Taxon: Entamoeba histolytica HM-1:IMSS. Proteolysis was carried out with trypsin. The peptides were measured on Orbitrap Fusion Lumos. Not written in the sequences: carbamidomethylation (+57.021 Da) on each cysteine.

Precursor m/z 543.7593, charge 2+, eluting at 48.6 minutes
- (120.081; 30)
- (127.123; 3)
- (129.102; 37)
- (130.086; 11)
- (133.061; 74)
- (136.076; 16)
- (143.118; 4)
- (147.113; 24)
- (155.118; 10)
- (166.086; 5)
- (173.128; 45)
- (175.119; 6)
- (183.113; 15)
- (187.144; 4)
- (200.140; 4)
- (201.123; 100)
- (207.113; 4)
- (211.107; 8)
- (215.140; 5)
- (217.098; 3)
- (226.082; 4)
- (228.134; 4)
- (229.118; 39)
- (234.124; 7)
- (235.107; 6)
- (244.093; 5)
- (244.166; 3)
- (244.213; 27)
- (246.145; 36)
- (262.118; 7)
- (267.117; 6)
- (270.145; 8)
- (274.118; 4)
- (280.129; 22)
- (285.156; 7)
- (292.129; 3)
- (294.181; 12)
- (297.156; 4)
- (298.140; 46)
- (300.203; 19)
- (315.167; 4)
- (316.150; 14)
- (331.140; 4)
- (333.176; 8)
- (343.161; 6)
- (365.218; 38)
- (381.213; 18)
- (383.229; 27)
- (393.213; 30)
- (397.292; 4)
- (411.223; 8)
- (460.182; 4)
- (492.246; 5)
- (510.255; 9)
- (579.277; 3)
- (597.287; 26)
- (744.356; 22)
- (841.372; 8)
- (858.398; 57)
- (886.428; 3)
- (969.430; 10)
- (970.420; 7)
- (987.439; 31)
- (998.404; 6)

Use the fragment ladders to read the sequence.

Neutral mass 1085.504 Da (precursor m/z 543.7593, 2+).

y ions in order from the C-terminus, measured from water plus a proton (19.018):
y1 147.113: +128.095 = K
y2 294.181: +147.068 = F
y3 381.213: +87.032 = S
y4 510.255: +129.042 = E
y5 597.287: +87.032 = S
y6 744.356: +147.069 = F
y7 858.398: +114.042 = N
y8 987.439: +129.041 = E
From the final y ion to the full peptide (MH+): 99.07 = V

b ions, from the N-terminus, starting at a proton (1.007):
b2 229.118: +228.111 = a gap consistent with D + L/I, or E + V, or M + P
b3 343.161: +114.043 = N

Matched peptide: VENFSESFK. Calculated mass: 1085.503 Da.

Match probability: 99%
Marked peaks: y1 (147.11), y2 (294.18), y3 (381.21), y4 (510.26), y5 (597.29), y6 (744.36), y7 (858.40), y8 (987.44), b2 (229.12), b3 (343.16), y1-H2O (129.10), y1-NH3 (130.09), y4-H2O (492.25), y5-H2O (579.28), y7-NH3 (841.37), y8-H2O (969.43), y8-NH3 (970.42), b2-H2O (211.11), a2 (201.12), a3 (315.17), internal FS-CO (207.11), internal FS-H2O (217.10), internal EN-H2O (226.08), internal NF-CO (234.12), internal FS (235.11), internal EN (244.09), internal NF (262.12), imm. F (120.08)